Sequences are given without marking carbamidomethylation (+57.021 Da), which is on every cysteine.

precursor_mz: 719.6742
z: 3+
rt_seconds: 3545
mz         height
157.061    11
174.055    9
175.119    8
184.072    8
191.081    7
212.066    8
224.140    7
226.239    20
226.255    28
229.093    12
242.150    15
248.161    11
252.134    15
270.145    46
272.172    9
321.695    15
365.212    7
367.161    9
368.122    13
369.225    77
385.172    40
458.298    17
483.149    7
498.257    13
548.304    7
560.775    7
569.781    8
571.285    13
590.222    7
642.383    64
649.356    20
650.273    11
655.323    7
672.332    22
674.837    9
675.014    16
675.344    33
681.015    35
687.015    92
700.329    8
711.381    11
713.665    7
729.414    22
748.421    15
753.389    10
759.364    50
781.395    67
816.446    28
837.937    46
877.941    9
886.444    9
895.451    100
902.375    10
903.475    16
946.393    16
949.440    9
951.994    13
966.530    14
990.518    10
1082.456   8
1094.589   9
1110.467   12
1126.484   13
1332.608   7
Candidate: S[+79.9663]SLDLGRPSSSSSSSPSPLTK
Chance of being right: 65%
Other candidates: SS[+79.9663]LDLGRPSSSSSSSPSPLTK 30%
These differ only in where the modification sits.
Fragment ions for the first candidate: 157.061 b2-H3PO4; 248.161 y2; 270.145 b3-H3PO4; 321.695 y6++; 365.212 y7++; 368.122 b3; 385.172 b4-H3PO4; 458.298 y4; 483.149 b4; 498.257 b5-H3PO4; 642.383 y6; 674.837 y14++; 687.015 prec-H3PO4+++; 711.381 b7-H3PO4; 713.665 prec-H2O+++; 729.414 y7; 781.395 y16++; 816.446 y8; 837.937 y17++; 895.451 y18++; 903.475 y9; 951.994 y19++; 990.518 y10

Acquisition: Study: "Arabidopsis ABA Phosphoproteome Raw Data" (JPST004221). The biological source of the sample is Arabidopsis thaliana. Recorded for this sample: strain: Col-0; genotype: wild type; material: shoot; treatment: abscisic acid (ABA); dose: 50 µM; time: 90 min; extract: phosphopeptide enrichment (HAMMOC). Proteins were cut into peptides with trypsin. Fragmentation by HCD; spectra measured on Q Exactive.